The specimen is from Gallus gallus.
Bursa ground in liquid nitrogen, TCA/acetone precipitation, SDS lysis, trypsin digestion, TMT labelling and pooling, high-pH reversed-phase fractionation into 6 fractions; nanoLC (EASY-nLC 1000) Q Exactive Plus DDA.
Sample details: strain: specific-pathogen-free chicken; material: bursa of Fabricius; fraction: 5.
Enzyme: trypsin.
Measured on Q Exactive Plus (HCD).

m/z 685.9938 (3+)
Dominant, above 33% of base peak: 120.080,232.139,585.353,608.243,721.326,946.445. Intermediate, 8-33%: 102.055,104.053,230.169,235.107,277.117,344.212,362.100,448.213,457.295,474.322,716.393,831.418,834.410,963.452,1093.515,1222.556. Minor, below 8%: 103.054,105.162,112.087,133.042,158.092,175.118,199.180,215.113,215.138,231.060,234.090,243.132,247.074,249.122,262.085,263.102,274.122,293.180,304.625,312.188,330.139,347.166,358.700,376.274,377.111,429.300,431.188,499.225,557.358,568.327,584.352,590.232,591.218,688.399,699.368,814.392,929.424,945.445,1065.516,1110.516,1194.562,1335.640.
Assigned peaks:
imm. F: 120.080
b6: 946.445
y2: 232.139
y5: 608.243
b3: 585.353
y6: 721.326
y7: 834.410
b8: 1222.556
b2: 457.295
b1: 344.212
y4: 448.213
b5: 831.418
imm. M: 104.053
y8: 963.452
b7: 1093.515
internal-FE: 277.117
b4: 716.393
internal-MDD: 362.100
cleaved tag: 230.169
internal-DF-CO: 235.107
imm. E: 102.055
y1: 175.118
y8-H2O: 945.445
y3: 347.166
y1-NH3: 158.092
y5-NH3: 591.218
a2: 429.300
imm. C(cam): 133.042
internal-MD: 247.074
y2-NH3: 215.113
a8: 1194.562
a3: 557.358
b6-NH3: 929.424
internal-DD: 231.060
y9: 1110.516
a7: 1065.516
internal-FE-CO: 249.122
internal-EL-CO: 215.138
b9: 1335.640
y3-NH3: 330.139
internal-C(cam)TD: 377.111
y4-NH3: 431.188
b3-NH3: 568.327
internal-LC(cam): 274.122
imm. R-NH3: 112.087
internal-C(cam)T: 262.085
internal-DF: 263.102
y5²⁺: 304.625
y5-H2O: 590.232
b4-NH3: 699.368
a4: 688.399
b5-NH3: 814.392
internal-EL: 243.132
internal-C(cam)T-CO: 234.090
Peptide: (tmt)-NLQMDDFELLC(cam)TDGR [high, 99%]
Modified residues: a TMT 6/10/11-plex tag on the N-terminus and carbamidomethylation on C11
Chemical formula: C83[13C]4H139N22[15N]O30S2
Calculated monoisotopic mass: 2054.9604 Da
Mass error: -0.4 ppm
Explained intensity: 95%